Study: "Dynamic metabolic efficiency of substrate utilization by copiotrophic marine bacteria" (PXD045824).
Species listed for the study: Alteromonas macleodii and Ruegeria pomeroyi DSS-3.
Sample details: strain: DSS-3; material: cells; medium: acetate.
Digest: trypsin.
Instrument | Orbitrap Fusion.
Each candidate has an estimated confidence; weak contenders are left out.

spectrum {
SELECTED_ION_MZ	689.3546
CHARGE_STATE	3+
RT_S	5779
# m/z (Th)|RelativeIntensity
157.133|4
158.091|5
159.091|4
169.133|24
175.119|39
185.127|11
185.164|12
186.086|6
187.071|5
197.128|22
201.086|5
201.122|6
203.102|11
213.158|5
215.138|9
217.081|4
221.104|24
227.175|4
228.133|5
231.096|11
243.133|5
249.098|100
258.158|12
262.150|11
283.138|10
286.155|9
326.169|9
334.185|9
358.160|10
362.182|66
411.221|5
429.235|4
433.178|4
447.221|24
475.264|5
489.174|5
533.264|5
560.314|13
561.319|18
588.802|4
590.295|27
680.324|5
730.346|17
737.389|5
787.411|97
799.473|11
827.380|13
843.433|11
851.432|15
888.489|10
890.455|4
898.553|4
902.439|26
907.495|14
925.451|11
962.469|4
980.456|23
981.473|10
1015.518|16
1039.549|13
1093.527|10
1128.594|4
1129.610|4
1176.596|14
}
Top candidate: LSEVLYGQPVEYQLGGSAR
Probability correct: 0.90
Modifications: none; Molecular formula: C92H144N24O30; Monoisotopic mass: 2065.0480 Da; Precursor mass error: -2.9 ppm; Matched intensity: 12%; Protein: Surface lipoprotein assembly modifier C-terminal domain-containing protein (SPO1271, Q5LTY9); Neutral mass: 2065.042 Da; Order taken from the database: L1-S2, E3-V4, L5-Q8, P9-E11, Y12-Q13, L14-A18
Identified fragments: {"175.119": "y1 +R", "560.314": "y6", "851.432": "y8 +YQ", "1176.596": "y11 +PVE", "588.802": "y11²⁺", "201.122": "b2 +LS", "429.235": "b4 +EV", "890.455": "b8", "158.091": "y1-NH3", "962.469": "y9-H2O", "411.221": "b4-H2O"}